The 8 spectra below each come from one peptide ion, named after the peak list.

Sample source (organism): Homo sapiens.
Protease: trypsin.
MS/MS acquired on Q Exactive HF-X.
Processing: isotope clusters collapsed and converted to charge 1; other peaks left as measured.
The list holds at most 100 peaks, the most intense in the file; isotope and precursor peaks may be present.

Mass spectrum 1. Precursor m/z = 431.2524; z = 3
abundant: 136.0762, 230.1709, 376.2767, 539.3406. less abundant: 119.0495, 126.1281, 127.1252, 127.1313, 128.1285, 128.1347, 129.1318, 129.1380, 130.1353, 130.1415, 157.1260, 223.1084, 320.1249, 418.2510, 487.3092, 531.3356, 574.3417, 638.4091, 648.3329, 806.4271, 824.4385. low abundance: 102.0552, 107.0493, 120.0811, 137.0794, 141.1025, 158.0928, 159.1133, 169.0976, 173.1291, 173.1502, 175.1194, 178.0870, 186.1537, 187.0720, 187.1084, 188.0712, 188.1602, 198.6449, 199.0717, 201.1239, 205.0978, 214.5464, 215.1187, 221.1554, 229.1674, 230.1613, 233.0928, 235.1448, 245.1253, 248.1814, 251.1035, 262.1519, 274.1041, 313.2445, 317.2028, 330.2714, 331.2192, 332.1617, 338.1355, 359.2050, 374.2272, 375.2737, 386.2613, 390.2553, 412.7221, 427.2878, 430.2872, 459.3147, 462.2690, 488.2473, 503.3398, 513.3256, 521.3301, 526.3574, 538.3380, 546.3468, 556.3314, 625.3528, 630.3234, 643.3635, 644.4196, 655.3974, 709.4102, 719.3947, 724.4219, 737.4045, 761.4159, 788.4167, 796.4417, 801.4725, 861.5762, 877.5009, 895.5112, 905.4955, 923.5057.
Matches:
* [+229.1629]-STIIGESISR - 90%
Elemental formula: C52[13C]4H99N14[15N]O19
Precursor mass error: +0.6 ppm
Ions assigned: 175.12 -> y1+ +R, 262.15 -> y2+ +S, 462.27 -> y4+ +SI, 648.33 -> y6+ +GE, 761.42 -> y7+ +I, 317.20 -> b1+ +[+229.1629]-S, 418.25 -> b2+ +T, 531.34 -> b3+ +I, 644.42 -> b4+ +I, 158.09 -> y1-NH3+, 245.13 -> y2-NH3+, 630.32 -> y6-H2O+, 513.33 -> b3-H2O+, 390.26 -> a2+, 503.34 -> a3+, 102.06 -> imm(E), 230.17 -> cleaved tag, 126.13 -> tag reporter, 127.13 -> tag reporter, 127.13 -> tag reporter, 128.13 -> tag reporter, 128.13 -> tag reporter, 129.13 -> tag reporter, 129.14 -> tag reporter, 130.14 -> tag reporter, 130.14 -> tag reporter

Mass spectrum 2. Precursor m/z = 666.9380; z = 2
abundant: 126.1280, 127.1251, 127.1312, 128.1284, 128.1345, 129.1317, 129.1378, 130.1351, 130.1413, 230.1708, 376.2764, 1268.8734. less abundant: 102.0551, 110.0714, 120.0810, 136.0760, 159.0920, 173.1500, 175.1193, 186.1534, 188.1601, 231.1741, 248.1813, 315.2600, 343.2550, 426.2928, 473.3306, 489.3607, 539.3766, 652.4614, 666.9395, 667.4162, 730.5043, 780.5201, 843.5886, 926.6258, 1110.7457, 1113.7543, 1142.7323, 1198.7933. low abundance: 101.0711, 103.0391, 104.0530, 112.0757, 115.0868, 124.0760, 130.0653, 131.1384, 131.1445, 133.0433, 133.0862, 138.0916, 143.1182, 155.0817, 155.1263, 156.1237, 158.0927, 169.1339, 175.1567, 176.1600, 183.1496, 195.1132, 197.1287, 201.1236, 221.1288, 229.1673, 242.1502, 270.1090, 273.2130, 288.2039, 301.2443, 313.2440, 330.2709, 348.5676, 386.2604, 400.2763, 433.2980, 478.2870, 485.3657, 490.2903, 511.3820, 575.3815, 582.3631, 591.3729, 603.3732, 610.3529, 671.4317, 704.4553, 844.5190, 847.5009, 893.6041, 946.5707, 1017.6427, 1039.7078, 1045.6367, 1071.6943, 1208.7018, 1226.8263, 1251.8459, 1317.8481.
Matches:
* [+229.1629]-LM[+15.9949]LLQIK[+229.1629] - 98%
Elemental formula: C56[13C]8H115N11[15N]2O14S
Precursor mass error: -0.1 ppm
Ions assigned: 376.28 -> y1+ +K[+229.1629], 489.36 -> y2+ +I, 730.50 -> y4+ +LQ, 843.59 -> y5+ +L, 343.26 -> b1+ +[+229.1629]-L, 490.29 -> b2+ +M[+15.9949], 603.37 -> b3+ +L, 844.52 -> b5+ +LQ, 926.63 -> y6-CH4SO+, 426.29 -> b2-CH4SO+, 539.38 -> b3-CH4SO+, 652.46 -> b4-CH4SO+, 780.52 -> b5-CH4SO+, 893.60 -> b6-CH4SO+, 315.26 -> a1+, 575.38 -> a3+, 666.94 -> p++, 101.07 -> imm(Q), 104.05 -> imm(M), 230.17 -> cleaved tag, 126.13 -> tag reporter, 127.13 -> tag reporter, 127.13 -> tag reporter, 128.13 -> tag reporter, 128.13 -> tag reporter, 129.13 -> tag reporter, 129.14 -> tag reporter, 130.14 -> tag reporter, 130.14 -> tag reporter, 131.14 -> tag reporter, 131.14 -> tag reporter, 231.17 -> cleaved tag 13C

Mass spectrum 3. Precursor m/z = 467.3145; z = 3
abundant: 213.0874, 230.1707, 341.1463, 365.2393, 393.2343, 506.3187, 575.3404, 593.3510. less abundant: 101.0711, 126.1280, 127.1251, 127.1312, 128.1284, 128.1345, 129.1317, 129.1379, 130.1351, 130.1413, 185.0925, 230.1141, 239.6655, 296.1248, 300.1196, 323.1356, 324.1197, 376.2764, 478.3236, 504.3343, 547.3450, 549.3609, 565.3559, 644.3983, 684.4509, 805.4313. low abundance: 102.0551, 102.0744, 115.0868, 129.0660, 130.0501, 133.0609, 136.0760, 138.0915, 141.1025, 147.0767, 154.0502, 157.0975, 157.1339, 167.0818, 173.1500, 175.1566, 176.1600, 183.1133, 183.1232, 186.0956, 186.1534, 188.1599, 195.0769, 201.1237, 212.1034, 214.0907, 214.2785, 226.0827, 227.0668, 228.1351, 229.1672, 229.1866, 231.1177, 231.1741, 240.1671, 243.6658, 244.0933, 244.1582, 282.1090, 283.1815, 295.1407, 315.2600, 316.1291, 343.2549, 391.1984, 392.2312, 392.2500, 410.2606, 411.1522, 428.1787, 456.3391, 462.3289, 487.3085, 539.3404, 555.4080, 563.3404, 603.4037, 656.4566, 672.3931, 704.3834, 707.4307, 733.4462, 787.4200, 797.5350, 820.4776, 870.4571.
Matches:
* [+229.1629]-LLVELVQK[+229.1629] - 90%
Elemental formula: C60[13C]8H120N12[15N]2O16
Precursor mass error: +0.1 ppm
Ions assigned: 376.28 -> y1+ +K[+229.1629], 504.33 -> y2+ +Q, 603.40 -> y3+ +V, 343.25 -> b1+ +[+229.1629]-L, 456.34 -> b2+ +L, 555.41 -> b3+ +V, 684.45 -> b4+ +E, 797.54 -> b5+ +L, 487.31 -> y2-NH3+, 244.16 -> y2-NH3++, 315.26 -> a1+, 656.46 -> a4+, 101.07 -> imm(Q), 102.06 -> imm(E), 230.17 -> cleaved tag, 126.13 -> tag reporter, 127.13 -> tag reporter, 127.13 -> tag reporter, 128.13 -> tag reporter, 128.13 -> tag reporter, 129.13 -> tag reporter, 129.14 -> tag reporter, 130.14 -> tag reporter, 130.14 -> tag reporter, 102.07 -> imm(Q) 13C, 231.17 -> cleaved tag 13C

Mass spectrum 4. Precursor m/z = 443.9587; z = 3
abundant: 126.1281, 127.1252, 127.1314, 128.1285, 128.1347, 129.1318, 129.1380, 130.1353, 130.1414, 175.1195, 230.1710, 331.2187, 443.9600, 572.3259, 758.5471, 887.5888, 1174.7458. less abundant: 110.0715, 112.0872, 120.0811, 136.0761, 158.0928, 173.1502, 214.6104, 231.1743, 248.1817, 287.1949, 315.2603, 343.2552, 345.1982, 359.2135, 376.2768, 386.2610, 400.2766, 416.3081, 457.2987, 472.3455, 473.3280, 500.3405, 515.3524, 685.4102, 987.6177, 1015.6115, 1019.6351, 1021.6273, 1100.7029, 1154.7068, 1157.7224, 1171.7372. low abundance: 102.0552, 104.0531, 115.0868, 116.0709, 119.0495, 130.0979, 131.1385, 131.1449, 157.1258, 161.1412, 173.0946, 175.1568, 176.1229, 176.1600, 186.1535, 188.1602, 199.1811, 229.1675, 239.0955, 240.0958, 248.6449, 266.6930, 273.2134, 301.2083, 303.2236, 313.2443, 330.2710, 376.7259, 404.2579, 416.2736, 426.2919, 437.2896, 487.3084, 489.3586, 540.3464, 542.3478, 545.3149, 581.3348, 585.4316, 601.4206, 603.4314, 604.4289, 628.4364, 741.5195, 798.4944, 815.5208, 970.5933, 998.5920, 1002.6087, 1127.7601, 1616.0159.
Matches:
* [+229.1629]-LNDLIK[+229.1629]R - 99%
Elemental formula: C54[13C]8H110N14[15N]2O15
Precursor mass error: -0.2 ppm
Ions assigned: 175.12 -> y1+ +R, 266.69 -> y2++ +K[+229.1629], 758.55 -> y4+ +LI, 437.29 -> y5++ +D, 987.62 -> y6+ +N, 343.26 -> b1+ +[+229.1629]-L, 457.30 -> b2+ +N, 572.33 -> b3+ +D, 685.41 -> b4+ +L, 798.49 -> b5+ +I, 158.09 -> y1-NH3+, 515.35 -> y2-NH3+, 628.44 -> y3-NH3+, 741.52 -> y4-NH3+, 970.59 -> y6-NH3+, 315.26 -> a1+, 443.96 -> p+++, 112.09 -> imm(R-NH3), 230.17 -> cleaved tag, 126.13 -> tag reporter, 127.13 -> tag reporter, 127.13 -> tag reporter, 128.13 -> tag reporter, 128.13 -> tag reporter, 129.13 -> tag reporter, 129.14 -> tag reporter, 130.14 -> tag reporter, 130.14 -> tag reporter, 131.14 -> tag reporter, 131.14 -> tag reporter, 176.12 -> y1+ 13C, 231.17 -> cleaved tag 13C

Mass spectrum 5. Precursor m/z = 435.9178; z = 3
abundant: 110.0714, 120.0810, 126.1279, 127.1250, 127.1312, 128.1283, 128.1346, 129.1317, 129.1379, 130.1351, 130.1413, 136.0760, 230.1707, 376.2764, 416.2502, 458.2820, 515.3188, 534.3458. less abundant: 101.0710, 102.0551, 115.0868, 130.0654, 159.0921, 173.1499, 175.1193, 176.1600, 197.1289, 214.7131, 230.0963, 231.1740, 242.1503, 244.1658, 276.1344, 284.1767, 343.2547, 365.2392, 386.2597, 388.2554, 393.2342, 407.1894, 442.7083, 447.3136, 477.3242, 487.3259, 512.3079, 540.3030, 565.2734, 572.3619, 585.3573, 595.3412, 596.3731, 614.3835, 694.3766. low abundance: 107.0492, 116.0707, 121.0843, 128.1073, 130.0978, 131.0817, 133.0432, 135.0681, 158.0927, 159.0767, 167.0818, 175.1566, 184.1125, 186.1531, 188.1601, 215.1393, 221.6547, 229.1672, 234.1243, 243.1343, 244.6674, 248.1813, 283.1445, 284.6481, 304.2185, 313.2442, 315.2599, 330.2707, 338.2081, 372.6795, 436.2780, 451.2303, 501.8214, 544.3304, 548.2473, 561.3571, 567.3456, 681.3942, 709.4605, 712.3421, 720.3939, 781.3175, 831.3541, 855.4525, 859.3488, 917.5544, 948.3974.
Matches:
* [+229.1629]-WVPC[+57.0215]SAK[+229.1629] - 98%
Elemental formula: C54[13C]8H98N12[15N]2O14S
Precursor mass error: -0.1 ppm
Ions assigned: 376.28 -> y1+ +K[+229.1629], 447.31 -> y2+ +A, 534.35 -> y3+ +S, 694.38 -> y4+ +C[+57.0215], 416.25 -> b1+ +[+229.1629]-W, 515.32 -> b2+ +V, 388.26 -> a1+, 487.33 -> a2+, 133.04 -> imm(C(cam)), 159.09 -> imm(W), 230.17 -> cleaved tag, 126.13 -> tag reporter, 127.13 -> tag reporter, 127.13 -> tag reporter, 128.13 -> tag reporter, 128.13 -> tag reporter, 129.13 -> tag reporter, 129.14 -> tag reporter, 130.14 -> tag reporter, 130.14 -> tag reporter, 231.17 -> cleaved tag 13C

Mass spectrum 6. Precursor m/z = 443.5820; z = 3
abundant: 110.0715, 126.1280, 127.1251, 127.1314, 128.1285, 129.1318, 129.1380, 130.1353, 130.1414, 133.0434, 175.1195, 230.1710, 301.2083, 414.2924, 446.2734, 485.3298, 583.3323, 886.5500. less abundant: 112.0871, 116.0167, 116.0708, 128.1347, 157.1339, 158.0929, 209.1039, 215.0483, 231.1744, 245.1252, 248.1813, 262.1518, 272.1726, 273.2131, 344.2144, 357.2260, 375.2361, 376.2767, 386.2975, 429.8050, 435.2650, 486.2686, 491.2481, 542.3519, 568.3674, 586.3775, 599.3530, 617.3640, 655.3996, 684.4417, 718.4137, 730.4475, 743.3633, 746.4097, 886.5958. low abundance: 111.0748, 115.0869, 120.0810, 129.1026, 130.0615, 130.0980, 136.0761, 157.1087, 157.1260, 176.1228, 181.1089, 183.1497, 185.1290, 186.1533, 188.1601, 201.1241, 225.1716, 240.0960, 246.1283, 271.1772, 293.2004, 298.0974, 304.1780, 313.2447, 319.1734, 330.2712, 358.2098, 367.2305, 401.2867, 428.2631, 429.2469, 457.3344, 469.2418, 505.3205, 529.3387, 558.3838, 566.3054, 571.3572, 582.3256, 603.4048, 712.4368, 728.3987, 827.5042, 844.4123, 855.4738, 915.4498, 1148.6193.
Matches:
* [+229.1629]-ALATC[+57.0215]HALSR - 99%
Elemental formula: C53[13C]4H98N17[15N]O16S
Precursor mass error: +0.6 ppm
Ions assigned: 175.12 -> y1+ +R, 262.15 -> y2+ +S, 375.24 -> y3+ +L, 446.27 -> y4+ +A, 583.33 -> y5+ +H, 743.36 -> y6+ +C[+57.0215], 844.41 -> y7+ +T, 915.45 -> y8+ +A, 301.21 -> b1+ +[+229.1629]-A, 414.29 -> b2+ +L, 485.33 -> b3+ +A, 586.38 -> b4+ +T, 746.41 -> b5+ +C[+57.0215], 157.11 -> y1-H2O+, 158.09 -> y1-NH3+, 245.13 -> y2-NH3+, 357.23 -> y3-H2O+, 358.21 -> y3-NH3+, 428.26 -> y4-H2O+, 429.25 -> y4-NH3+, 566.31 -> y5-NH3+, 568.37 -> b4-H2O+, 728.40 -> b5-H2O+, 273.21 -> a1+, 386.30 -> a2+, 457.33 -> a3+, 558.38 -> a4+, 718.41 -> a5+, 157.13 -> int. LA-CO, 181.11 -> int. HA-CO, 185.13 -> int. LA, 201.12 -> int. LS, 209.10 -> int. HA, 298.10 -> int. C[+57.0215]H, 110.07 -> imm(H), 112.09 -> imm(R-NH3), 133.04 -> imm(C(cam)), 230.17 -> cleaved tag, 126.13 -> tag reporter, 127.13 -> tag reporter, 127.13 -> tag reporter, 128.13 -> tag reporter, 128.13 -> tag reporter, 129.13 -> tag reporter, 129.14 -> tag reporter, 130.14 -> tag reporter, 130.14 -> tag reporter, 111.07 -> imm(H) 13C, 176.12 -> y1+ 13C, 231.17 -> cleaved tag 13C, 246.13 -> y2-NH3+ 13C

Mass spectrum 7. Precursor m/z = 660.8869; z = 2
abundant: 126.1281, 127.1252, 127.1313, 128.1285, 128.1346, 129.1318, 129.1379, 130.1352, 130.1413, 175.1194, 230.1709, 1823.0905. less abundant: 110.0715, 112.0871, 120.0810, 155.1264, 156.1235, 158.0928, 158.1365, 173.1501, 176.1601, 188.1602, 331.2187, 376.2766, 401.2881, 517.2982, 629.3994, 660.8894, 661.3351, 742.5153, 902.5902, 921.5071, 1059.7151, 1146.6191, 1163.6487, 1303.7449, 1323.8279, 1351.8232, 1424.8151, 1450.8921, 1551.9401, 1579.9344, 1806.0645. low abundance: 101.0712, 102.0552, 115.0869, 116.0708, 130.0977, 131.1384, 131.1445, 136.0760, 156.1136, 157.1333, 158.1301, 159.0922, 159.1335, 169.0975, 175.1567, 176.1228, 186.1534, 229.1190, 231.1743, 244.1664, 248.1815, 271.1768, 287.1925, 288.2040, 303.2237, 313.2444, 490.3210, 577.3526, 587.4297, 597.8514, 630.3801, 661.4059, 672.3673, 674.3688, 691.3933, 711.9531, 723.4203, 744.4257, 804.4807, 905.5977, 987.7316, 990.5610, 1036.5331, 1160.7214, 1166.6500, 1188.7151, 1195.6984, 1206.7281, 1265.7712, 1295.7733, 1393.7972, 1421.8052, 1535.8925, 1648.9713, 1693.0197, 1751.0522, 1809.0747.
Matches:
* [+229.1629]-TWLNSK[+229.1629]N - 90%
Elemental formula: C54[13C]8H99N13[15N]2O16
Precursor mass error: -0.8 ppm
Ions assigned: 490.32 -> y2+ +K[+229.1629]N, 577.35 -> y3+ +S, 691.39 -> y4+ +N, 804.48 -> y5+ +L, 990.56 -> y6+ +W, 331.22 -> b1+ +[+229.1629]-T, 517.30 -> b2+ +W, 630.38 -> b3+ +L, 744.43 -> b4+ +N, 1188.72 -> b6+ +SK[+229.1629], 674.37 -> y4-NH3+, 303.22 -> a1+, 1160.72 -> a6+, 660.89 -> p++, 159.09 -> imm(W), 230.17 -> cleaved tag, 126.13 -> tag reporter, 127.13 -> tag reporter, 127.13 -> tag reporter, 128.13 -> tag reporter, 128.13 -> tag reporter, 129.13 -> tag reporter, 129.14 -> tag reporter, 130.14 -> tag reporter, 130.14 -> tag reporter, 131.14 -> tag reporter, 131.14 -> tag reporter, 231.17 -> cleaved tag 13C

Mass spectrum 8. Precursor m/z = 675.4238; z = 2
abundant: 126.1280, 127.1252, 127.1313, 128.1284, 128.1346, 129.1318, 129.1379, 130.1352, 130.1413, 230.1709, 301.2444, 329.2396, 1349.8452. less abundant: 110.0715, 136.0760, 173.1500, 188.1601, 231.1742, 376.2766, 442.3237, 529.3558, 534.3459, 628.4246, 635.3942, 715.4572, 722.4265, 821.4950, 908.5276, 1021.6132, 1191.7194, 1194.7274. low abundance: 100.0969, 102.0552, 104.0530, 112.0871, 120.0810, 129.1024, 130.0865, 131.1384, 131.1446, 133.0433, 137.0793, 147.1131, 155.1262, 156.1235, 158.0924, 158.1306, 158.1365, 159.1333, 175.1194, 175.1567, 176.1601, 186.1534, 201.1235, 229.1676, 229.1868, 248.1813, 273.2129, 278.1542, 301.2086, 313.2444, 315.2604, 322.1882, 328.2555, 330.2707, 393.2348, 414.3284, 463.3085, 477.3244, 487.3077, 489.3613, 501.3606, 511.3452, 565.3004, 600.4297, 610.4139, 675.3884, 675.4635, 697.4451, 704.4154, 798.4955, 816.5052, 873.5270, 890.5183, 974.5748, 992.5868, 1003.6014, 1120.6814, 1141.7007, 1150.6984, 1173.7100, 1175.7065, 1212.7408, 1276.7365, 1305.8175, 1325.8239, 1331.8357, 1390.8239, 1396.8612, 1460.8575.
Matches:
* [+229.1629]-VISVSTGTK[+229.1629] - 99%
Elemental formula: C54[13C]8H110N12[15N]2O18
Precursor mass error: -0.1 ppm
Ions assigned: 376.28 -> y1+ +K[+229.1629], 477.32 -> y2+ +T, 534.35 -> y3+ +G, 635.39 -> y4+ +T, 722.43 -> y5+ +S, 821.50 -> y6+ +V, 908.53 -> y7+ +S, 1021.61 -> y8+ +I, 329.24 -> b1+ +[+229.1629]-V, 442.32 -> b2+ +I, 529.36 -> b3+ +S, 628.42 -> b4+ +V, 715.46 -> b5+ +S, 816.51 -> b6+ +T, 873.53 -> b7+ +G, 974.57 -> b8+ +T, 704.42 -> y5-H2O+, 890.52 -> y7-H2O+, 1003.60 -> y8-H2O+, 511.35 -> b3-H2O+, 610.41 -> b4-H2O+, 697.45 -> b5-H2O+, 798.50 -> b6-H2O+, 301.24 -> a1+, 414.33 -> a2+, 501.36 -> a3+, 600.43 -> a4+, 1349.85 -> p+, 201.12 -> int. IS, 230.17 -> cleaved tag, 126.13 -> tag reporter, 127.13 -> tag reporter, 127.13 -> tag reporter, 128.13 -> tag reporter, 128.13 -> tag reporter, 129.13 -> tag reporter, 129.14 -> tag reporter, 130.14 -> tag reporter, 130.14 -> tag reporter, 131.14 -> tag reporter, 131.14 -> tag reporter, 231.17 -> cleaved tag 13C